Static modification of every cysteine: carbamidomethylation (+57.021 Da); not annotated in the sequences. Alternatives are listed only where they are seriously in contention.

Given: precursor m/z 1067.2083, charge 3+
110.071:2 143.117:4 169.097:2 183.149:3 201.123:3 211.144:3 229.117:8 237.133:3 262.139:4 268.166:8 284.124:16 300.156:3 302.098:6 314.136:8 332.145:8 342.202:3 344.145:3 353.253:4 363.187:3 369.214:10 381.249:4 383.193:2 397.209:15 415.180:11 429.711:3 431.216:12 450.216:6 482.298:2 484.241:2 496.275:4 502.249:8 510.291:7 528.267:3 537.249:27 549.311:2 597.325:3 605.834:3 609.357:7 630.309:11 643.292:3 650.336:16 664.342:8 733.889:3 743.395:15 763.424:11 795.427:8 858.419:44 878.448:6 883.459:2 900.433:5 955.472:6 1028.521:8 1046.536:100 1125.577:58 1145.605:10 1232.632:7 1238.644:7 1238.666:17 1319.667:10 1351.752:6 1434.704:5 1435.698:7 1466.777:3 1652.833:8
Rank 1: GHHVAQLDPLGILDADLDSSVPADIISSTDK
Conf.: confident, 99%
Chemical formula: C138H223N37O50; Theoretical neutral mass: 3198.6045 Da; Precursor error: -0.4 ppm; Explained intensity: 90%; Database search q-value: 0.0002
Fragment matches:
- H immonium, 110.071
- int. PA, 169.097
- int. PL-CO, 183.149
- int. IS, 201.123
- int. PL, 211.144
- int. LD, 229.117
- int. HV, 237.133
- y2, 262.139
- int. PLG, 268.166
- int. PAD, 284.124
- int. LDA, 300.156
- int. DAD, 302.098
- b3-H2O, 314.136
- b3, 332.145
- int. ILD, 342.202
- int. DLD, 344.145
- y3, 363.187
- int. PLGI, 381.249
- int. DPLG, 383.193
- int. PADI, 397.209
- int. LDAD, 415.180
- b8++, 429.711
- b4, 431.216
- y4, 450.216
- b5-H2O, 484.241
- b5, 502.249
- int. PADII, 510.291
- y5, 537.249
- int. PADIIS, 597.325
- int. PLGILD, 609.357
- b6, 630.309
- y6, 650.336
- b14++, 733.889
- b7, 743.395
- y7, 763.424
- b8, 858.419
- y8, 878.448
- b17++, 883.459
- b9, 955.472
- y10-H2O, 1028.521
- y10, 1046.536
- b11, 1125.577
- y11, 1145.605
- y12, 1232.632
- b12, 1238.666
- y13, 1319.667
- b13, 1351.752
- y14, 1434.704
- y14 M+1, 1435.698
- b14, 1466.777
- b16, 1652.833

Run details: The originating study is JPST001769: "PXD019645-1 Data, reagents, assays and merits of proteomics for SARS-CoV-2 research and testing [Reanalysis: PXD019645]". Protein digestion was performed with trypsin. Source instrument: Orbitrap Fusion Lumos.